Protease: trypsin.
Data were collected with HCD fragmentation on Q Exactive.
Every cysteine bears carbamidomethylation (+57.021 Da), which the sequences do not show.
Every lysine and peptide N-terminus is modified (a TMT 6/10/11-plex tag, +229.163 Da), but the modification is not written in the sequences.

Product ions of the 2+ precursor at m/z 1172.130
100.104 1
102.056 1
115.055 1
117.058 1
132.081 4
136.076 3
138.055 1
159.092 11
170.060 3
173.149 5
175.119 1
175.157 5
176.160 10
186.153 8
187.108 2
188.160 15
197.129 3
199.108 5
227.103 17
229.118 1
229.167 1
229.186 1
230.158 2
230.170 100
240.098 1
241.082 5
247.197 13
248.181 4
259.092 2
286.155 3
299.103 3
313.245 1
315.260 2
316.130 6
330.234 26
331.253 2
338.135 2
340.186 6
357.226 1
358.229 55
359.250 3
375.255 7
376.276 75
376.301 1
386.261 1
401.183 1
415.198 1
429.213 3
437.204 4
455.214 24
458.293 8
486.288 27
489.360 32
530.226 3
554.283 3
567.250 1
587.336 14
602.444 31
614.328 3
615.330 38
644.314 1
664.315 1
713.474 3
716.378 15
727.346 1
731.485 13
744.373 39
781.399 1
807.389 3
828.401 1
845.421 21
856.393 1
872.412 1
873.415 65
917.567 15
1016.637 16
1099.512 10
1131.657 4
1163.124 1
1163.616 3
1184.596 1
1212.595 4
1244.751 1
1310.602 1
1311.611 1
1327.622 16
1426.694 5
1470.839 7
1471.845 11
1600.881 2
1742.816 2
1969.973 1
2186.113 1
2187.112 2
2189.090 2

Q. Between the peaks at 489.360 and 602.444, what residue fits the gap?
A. Gap: 113.084 | Match: leucine or isoleucine (L/I) | Residue mass: 113.084

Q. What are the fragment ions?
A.
y1	376.28
y2	489.36
y3	602.44
y4	731.49
y5	917.57
y6	1016.64
y7	1131.66
y8	1244.75
y10	1470.84
b1	358.23
b2	486.29
b3	615.33
b4	744.37
b5	873.42
b7	1099.51
b8	1212.60
b9	1327.62
b10	1426.69
y1-NH3	359.25
y4-H2O	713.47
b4-NH3	727.35
b5-NH3	856.39
b9-NH3	1310.60
a1	330.23
a2	458.29
a3	587.34
a4	716.38
a5	845.42
a8	1184.60
parent-H2O(2+)	1163.12
parent-NH3(2+)	1163.62
EP-CO internal	199.11
EP internal	227.10
ID internal	229.12
EE-H2O internal	241.08
EE internal	259.09
VW internal	286.16
WE internal	316.13
PEI internal	340.19
DVW internal	401.18
VWE internal	415.20
WEL internal	429.21
PEID internal	455.21
DVWE internal	530.23
PEIDV internal	554.28
E immonium	102.06
W immonium	159.09
intact tag	230.17
b9-NH3+i	1311.61
y10+i	1471.85

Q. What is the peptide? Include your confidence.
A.
1) QQEEEPEIDVWELLK - 0.99

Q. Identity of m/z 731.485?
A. m/z 731.485 corresponds to y4, i.e. the last 4 residues (ELLK), charge 1+.

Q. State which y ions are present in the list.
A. y1, y2, y3, y4, y5, y6, y7, y8 and y10.